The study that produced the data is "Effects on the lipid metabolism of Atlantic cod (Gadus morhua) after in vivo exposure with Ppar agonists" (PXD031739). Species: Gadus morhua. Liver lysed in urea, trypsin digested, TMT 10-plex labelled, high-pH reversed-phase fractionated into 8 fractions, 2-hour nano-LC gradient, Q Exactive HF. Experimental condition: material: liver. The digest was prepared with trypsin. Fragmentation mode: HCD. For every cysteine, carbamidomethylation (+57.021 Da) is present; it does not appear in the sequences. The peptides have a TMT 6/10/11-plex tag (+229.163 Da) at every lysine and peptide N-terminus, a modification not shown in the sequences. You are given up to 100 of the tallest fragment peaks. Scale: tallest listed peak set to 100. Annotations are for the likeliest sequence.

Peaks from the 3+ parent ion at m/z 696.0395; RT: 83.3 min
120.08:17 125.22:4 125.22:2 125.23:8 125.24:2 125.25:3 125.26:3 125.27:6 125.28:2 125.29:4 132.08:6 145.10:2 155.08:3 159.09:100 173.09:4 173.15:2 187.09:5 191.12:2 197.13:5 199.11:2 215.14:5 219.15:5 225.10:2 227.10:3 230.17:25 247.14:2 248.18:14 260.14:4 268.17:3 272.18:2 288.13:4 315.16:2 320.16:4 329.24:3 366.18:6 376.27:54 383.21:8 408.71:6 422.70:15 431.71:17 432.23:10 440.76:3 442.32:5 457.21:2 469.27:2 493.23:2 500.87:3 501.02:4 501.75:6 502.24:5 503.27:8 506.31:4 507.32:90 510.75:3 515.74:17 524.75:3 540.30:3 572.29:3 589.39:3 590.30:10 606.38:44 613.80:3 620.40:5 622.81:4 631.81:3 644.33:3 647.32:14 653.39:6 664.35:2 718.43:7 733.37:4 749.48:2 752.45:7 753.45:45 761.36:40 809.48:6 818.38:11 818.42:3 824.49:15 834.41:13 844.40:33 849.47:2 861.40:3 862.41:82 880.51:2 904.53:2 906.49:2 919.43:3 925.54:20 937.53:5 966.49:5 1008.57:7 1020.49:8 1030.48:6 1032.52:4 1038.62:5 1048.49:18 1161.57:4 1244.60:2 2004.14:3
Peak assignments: 376.27 is y1 +K, 507.32 is y2 +M, 606.38 is y3 +V, 753.45 is y4 +F, 824.49 is y5 +A, 925.54 is y6 +T, 1038.62 is y7 +L, 432.23 is b2 +SD, 503.27 is b3 +A, 590.30 is b4 +S, 647.32 is b5 +G, 761.36 is b6 +N, 862.41 is b7 +T, 1048.49 is b8 +W, 1161.57 is b9 +L, 572.29 is b4-H2O, 844.40 is b7-H2O, 1030.48 is b8-H2O, 1244.60 is b10-H2O, 733.37 is a6, 834.41 is a7, 1020.49 is a8, 145.10 is int TA-CO, 155.08 is int TA-H2O, 173.09 is int TA, 197.13 is int LT-H2O, 215.14 is int LT, 219.15 is int FV-CO, 247.14 is int FV, 260.14 is int TW-CO, 288.13 is int TW, 320.16 is int TAF, 120.08 is immonium F, 159.09 is immonium W, 230.17 is whole tag
Peptide call: SDASGNTWLTAFVMK (very high)
Chemical formula: C88[13C]8H150N20[15N]2O27S
Calculated monoisotopic mass: 2085.0971 Da
Mass error: -0.2 ppm
Intensity explained: 70%
Bonds covered: 13 of 14
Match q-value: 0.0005
Precursor neutral mass: 2085.097 Da